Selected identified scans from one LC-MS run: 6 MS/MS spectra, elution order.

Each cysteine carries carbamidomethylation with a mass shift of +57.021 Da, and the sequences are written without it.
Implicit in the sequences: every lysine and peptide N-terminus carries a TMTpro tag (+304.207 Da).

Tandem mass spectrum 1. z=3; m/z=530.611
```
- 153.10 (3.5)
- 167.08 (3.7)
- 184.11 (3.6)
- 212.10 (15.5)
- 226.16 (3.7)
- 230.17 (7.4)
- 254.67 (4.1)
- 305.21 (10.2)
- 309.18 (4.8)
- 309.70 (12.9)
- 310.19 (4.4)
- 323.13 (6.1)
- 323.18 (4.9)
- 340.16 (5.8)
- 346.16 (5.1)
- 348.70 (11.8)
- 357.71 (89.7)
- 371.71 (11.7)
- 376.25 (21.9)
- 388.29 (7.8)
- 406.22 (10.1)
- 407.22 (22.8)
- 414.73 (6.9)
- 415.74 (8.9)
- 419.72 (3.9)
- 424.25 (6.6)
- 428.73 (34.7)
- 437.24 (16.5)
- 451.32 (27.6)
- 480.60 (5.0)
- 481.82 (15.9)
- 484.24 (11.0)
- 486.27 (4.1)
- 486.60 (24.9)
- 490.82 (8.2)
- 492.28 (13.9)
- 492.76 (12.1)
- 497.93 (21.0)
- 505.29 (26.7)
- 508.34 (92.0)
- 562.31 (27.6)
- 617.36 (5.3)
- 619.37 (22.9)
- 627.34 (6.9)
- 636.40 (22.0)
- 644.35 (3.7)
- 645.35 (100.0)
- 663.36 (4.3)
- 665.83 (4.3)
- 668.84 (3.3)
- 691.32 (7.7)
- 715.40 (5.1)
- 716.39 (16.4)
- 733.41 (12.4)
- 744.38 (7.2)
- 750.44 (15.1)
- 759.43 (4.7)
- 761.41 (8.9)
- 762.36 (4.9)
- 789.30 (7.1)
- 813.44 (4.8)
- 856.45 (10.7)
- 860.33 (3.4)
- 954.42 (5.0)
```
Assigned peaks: 451.32 = y1, 226.16 = y1++, 508.34 = y2, 254.67 = y2++, 636.40 = y3, 750.44 = y4, 424.25 = y5++, 376.25 = b1, 505.29 = b2, 562.31 = b3, 954.42 = b6, 619.37 = y3-NH3, 310.19 = y3-NH3++, 733.41 = y4-NH3, 415.74 = y5-NH3++, 645.35 = b4-H3PO4, 856.45 = b6-H3PO4, 184.11 = PN-CO internal, 212.10 = PN internal, 340.16 = PNQ internal, 305.21 = cleaved tag
Interpretation: AEGT[Phospho]PNQGK
Confidence in the match: 99%

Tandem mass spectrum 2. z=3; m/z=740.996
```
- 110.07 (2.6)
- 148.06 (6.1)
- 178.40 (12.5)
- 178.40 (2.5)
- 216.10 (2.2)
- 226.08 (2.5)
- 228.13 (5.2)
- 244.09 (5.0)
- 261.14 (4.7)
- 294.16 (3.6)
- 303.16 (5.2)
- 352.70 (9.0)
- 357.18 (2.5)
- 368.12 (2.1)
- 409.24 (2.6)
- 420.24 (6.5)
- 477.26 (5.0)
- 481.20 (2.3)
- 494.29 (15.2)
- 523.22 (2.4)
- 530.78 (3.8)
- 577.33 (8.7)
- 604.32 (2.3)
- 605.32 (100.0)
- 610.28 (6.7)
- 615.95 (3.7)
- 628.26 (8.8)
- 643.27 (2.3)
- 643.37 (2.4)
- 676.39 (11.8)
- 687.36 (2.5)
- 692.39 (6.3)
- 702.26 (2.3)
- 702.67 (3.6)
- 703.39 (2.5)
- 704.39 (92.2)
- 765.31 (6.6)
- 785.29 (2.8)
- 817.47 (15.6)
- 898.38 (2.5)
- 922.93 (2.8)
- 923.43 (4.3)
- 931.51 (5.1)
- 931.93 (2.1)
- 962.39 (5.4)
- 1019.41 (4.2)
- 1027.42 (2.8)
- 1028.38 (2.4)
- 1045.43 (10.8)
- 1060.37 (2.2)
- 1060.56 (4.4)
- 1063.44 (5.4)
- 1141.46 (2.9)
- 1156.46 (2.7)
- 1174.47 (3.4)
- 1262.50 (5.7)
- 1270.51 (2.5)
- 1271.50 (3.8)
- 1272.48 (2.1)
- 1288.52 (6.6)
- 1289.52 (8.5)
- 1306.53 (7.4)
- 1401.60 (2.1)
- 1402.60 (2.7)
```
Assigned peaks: 148.06 = y1, 261.14 = y2, 628.26 = y5, 765.31 = y6, 1060.37 = y8, 420.24 = b1, 477.26 = b2, 605.32 = b3, 704.39 = b4, 817.47 = b5, 931.51 = b6, 1060.56 = b7, 962.39 = y8-H3PO4, 1063.44 = y9-H3PO4, 1306.53 = y11-H3PO4, 687.36 = b4-NH3, 931.93 = b14-H3PO4++, 577.33 = a3, 676.39 = a4, 216.10 = NE-CO internal, 226.08 = NE-H2O internal, 228.13 = QV internal, 244.09 = NE internal, 357.18 = INE internal, 368.12 = HDD internal, 481.20 = HDDL internal, 110.07 = Imm-H
Interpretation: DGQVINETS[Phospho]QHHDDLE
Confidence in the match: 98%

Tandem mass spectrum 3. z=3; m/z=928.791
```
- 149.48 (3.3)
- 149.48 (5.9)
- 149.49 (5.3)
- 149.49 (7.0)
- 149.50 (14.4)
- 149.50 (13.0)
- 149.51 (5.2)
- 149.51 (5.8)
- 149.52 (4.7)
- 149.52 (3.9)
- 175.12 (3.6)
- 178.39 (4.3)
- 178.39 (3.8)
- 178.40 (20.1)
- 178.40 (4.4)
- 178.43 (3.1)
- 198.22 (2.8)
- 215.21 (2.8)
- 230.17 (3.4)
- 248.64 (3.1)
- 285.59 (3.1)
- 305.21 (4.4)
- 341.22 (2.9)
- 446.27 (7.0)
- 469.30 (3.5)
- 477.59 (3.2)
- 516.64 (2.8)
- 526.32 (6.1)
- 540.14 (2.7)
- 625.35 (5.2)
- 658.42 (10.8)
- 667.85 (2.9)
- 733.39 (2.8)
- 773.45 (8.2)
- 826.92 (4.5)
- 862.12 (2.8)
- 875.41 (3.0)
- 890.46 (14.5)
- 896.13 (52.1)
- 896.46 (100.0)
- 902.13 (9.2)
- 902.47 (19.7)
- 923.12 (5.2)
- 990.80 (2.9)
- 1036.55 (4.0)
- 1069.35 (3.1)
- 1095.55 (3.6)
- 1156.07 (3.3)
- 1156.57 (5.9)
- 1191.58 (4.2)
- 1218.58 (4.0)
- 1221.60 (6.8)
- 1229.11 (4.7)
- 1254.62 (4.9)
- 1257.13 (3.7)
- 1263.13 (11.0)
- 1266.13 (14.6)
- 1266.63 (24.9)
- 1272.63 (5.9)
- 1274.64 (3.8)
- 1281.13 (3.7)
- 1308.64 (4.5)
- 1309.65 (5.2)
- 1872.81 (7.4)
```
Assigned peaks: 175.12 = y1, 446.27 = y4, 658.42 = y6, 773.45 = y7, 1221.60 = y11, 1308.64 = y12, 469.30 = b3++, 526.32 = b4++, 875.41 = b10++, 1156.07 = y18-H3PO4++, 625.35 = b6-H3PO4++, 733.39 = b8-H3PO4++, 896.13 = parent-H3PO4+++, 923.12 = parent-NH3+++, 305.21 = cleaved tag, 896.46 = parent-H3PO4+++ 13C, 1156.57 = y18-H3PO4++ 13C, 1309.65 = y12 13C
Interpretation: AKENS[Phospho]EESGEFDDLVSALR
Confidence in the match: 98%

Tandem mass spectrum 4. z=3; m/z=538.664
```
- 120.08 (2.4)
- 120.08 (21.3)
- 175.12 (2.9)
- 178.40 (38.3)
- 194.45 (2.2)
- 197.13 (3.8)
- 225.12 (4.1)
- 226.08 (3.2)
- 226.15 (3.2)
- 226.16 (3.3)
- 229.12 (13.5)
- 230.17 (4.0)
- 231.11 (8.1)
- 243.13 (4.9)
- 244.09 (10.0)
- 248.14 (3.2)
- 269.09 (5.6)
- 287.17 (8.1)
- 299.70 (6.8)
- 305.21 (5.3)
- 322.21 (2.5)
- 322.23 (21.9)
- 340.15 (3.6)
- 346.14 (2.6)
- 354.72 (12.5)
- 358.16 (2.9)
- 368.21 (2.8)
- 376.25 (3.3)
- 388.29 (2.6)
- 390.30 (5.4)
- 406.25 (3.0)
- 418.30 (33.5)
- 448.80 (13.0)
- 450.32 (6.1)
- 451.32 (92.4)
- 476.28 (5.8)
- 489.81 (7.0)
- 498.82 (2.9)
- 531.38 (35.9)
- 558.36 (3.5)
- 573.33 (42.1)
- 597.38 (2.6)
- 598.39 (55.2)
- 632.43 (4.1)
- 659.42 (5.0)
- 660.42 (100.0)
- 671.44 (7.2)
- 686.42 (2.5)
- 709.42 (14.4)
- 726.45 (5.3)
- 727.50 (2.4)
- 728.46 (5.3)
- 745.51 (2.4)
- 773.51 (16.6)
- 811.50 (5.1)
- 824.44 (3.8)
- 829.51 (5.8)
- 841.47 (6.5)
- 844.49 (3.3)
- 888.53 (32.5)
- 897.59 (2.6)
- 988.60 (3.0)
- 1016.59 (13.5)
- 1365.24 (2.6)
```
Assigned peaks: 451.32 = y1, 226.16 = y1++, 598.39 = y2, 299.70 = y2++, 726.45 = y3, 841.47 = y4, 418.30 = b1, 531.38 = b2, 660.42 = b3, 773.51 = b4, 888.53 = b5, 1016.59 = b6, 709.42 = y3-NH3, 824.44 = y4-NH3, 390.30 = a1, 632.43 = a3, 745.51 = a4, 988.60 = a6, 225.12 = LE-H2O internal, 229.12 = LD internal, 243.13 = LE internal, 244.09 = DQ internal, 340.15 = ELD-H2O internal, 358.16 = ELD internal, 120.08 = Imm-F, 305.21 = cleaved tag
Interpretation: ILELDQFK
Confidence in the match: 95%

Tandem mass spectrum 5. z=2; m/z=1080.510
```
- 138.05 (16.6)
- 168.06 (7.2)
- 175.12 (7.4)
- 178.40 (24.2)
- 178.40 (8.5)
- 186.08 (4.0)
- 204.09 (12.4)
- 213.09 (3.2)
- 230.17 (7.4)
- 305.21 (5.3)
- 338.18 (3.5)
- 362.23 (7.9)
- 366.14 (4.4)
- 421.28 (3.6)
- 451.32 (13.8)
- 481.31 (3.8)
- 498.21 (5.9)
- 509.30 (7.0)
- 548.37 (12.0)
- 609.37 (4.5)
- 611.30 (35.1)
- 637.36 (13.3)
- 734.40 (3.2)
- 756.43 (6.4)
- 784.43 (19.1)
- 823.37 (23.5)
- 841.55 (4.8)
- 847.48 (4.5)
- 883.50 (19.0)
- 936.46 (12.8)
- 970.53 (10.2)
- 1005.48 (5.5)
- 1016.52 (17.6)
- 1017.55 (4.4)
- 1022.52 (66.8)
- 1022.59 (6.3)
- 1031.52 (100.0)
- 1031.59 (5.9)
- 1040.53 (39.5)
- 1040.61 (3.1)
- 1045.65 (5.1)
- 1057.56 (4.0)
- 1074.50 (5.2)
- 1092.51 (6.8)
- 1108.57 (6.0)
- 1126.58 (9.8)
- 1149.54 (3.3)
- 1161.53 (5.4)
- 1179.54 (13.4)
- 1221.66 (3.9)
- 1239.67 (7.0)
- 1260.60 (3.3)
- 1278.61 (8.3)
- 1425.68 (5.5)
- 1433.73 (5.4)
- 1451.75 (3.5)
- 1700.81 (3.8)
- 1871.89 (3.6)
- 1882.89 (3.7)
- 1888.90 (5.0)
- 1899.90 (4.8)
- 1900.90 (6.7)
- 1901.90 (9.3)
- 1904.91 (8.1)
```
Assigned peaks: 175.12 = y1, 338.18 = y2, 498.21 = y3, 611.30 = y4, 823.37 = y6, 936.46 = y7, 362.23 = b1, 509.30 = b2, 637.36 = b3, 784.43 = b4, 883.50 = b5, 970.53 = b6, 1057.56 = b7, 1005.48 = y8-H3PO4, 1092.51 = y9-H3PO4, 1179.54 = y10-H3PO4, 1278.61 = y11-H3PO4, 1425.68 = y12-H3PO4, 1700.81 = y14-H3PO4, 1040.53 = b7-NH3, 1126.58 = b8-H3PO4, 1239.67 = b9-H3PO4, 1451.75 = b11-H3PO4, 481.31 = a2, 609.37 = a3, 756.43 = a4, 1031.52 = parent-H3PO4++, 213.09 = PD internal, 305.21 = cleaved tag
Interpretation: GFQFVSSS[Phospho]LPDICYR
Confidence in the match: 98%

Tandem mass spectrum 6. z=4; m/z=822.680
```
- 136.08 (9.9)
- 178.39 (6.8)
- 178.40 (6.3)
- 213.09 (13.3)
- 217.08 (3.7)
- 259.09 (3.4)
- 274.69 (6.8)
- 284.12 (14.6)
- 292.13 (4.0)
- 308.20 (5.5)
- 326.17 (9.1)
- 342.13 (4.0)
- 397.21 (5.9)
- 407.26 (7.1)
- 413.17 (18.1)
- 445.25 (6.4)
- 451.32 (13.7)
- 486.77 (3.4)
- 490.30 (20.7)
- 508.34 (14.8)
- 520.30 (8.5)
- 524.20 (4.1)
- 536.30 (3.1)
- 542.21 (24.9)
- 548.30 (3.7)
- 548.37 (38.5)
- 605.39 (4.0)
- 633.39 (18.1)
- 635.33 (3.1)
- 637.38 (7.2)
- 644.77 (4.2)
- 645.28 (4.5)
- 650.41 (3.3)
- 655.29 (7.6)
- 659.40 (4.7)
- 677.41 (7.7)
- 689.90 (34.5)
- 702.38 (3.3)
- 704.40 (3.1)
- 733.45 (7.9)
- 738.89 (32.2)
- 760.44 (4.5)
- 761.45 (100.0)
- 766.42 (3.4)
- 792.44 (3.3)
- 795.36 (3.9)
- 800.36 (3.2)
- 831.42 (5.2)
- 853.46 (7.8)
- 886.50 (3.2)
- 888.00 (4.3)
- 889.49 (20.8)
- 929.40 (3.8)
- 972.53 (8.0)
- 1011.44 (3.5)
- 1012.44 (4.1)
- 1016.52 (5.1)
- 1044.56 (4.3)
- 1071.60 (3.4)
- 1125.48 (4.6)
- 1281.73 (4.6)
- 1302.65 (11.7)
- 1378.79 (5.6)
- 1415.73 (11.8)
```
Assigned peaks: 451.32 = y1, 548.37 = y2, 274.69 = y2++, 677.41 = y3, 792.44 = y4, 889.49 = y5, 445.25 = y5++, 738.89 = y10++, 520.30 = b3, 633.39 = b4, 761.45 = b5, 1044.56 = b8, 1302.65 = b10, 1415.73 = b11, 659.40 = y3-H2O, 972.53 = y6-H3PO4, 486.77 = y6-H3PO4++, 1071.60 = y7-H3PO4, 536.30 = y7-H3PO4++, 1281.73 = y9-H3PO4, 1378.79 = y10-H3PO4, 689.90 = y10-H3PO4++, 888.00 = y14-H3PO4++, 605.39 = a4, 733.45 = a5, 213.09 = PD internal, 259.09 = EE internal, 284.12 = PGE internal, 308.20 = PPL internal, 326.17 = LPD internal, 342.13 = PDE internal, 397.21 = PDIA internal, 407.26 = PPLV internal, 413.17 = PGEE internal, 542.21 = PGEEE internal, 655.29 = PGEEEL internal
Interpretation: GTGLQPGEEELPDIAPPLVT[Phospho]PDEPK
Confidence in the match: 99%

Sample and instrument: This one is from Homo sapiens. The study examines the dependency of acute leukemia cells on noncanonical PI3Kγ signaling, including PAK1 as a substrate, and the effects of the PI3Kγ inhibitor eganelisib. These runs are two injections of one TMTpro-18plex multiplexed phosphopeptide-enriched sample, so the conditions are mixed within each run. The sample: extract: phosphopeptide enrichment (Fe-NTA). The digest was prepared with trypsin. Data were collected with HCD fragmentation on Orbitrap Fusion Lumos.